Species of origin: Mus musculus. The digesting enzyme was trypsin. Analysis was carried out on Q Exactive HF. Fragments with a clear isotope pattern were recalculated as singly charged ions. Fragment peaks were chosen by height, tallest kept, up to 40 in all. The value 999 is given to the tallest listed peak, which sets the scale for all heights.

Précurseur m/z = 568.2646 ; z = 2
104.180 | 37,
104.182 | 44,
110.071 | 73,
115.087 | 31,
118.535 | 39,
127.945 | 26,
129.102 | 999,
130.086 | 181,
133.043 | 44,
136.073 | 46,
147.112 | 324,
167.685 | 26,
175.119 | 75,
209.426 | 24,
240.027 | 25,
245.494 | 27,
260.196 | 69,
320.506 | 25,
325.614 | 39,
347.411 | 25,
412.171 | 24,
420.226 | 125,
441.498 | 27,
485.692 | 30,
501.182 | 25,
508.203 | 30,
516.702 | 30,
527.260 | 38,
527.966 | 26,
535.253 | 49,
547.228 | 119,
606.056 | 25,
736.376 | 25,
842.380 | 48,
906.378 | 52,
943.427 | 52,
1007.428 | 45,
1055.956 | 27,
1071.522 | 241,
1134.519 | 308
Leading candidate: KTSHM(ox)DC(cam)IK
Confidence: near certain, 99%
Modified residues: oxidation on M5 and carbamidomethylation on C7 | Theoretical neutral mass: 1134.5162 Da | Share of listed intensity explained: 58% | Bond coverage: 6 of 8 | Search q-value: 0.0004 | Observed mass: 1134.515 Da | Residues the ladder does not order: S3-M5
Ion assignments:
104.180 | 37 "?",
104.182 | 44 "?",
110.071 | 73 "H immonium",
115.087 | 31 "?",
118.535 | 39 "?",
127.945 | 26 "?",
129.102 | 999 "y1-H2O",
130.086 | 181 "y1-NH3",
133.043 | 44 "C(cam) immonium",
136.073 | 46 "?",
147.112 | 324 "y1",
167.685 | 26 "?",
175.119 | 75 "?",
209.426 | 24 "?",
240.027 | 25 "?",
245.494 | 27 "?",
260.196 | 69 "y2",
320.506 | 25 "?",
325.614 | 39 "?",
347.411 | 25 "?",
412.171 | 24 "?",
420.226 | 125 "y3",
441.498 | 27 "?",
485.692 | 30 "?",
501.182 | 25 "?",
508.203 | 30 "?",
516.702 | 30 "?",
527.260 | 38 "?",
527.966 | 26 "?",
535.253 | 49 "y4",
547.228 | 119 "?",
606.056 | 25 "?",
736.376 | 25 "?",
842.380 | 48 "y7-CH4SO",
906.378 | 52 "y7",
943.427 | 52 "y8-CH4SO",
1007.428 | 45 "y8",
1055.956 | 27 "?",
1071.522 | 241 "?",
1134.519 | 308 "?"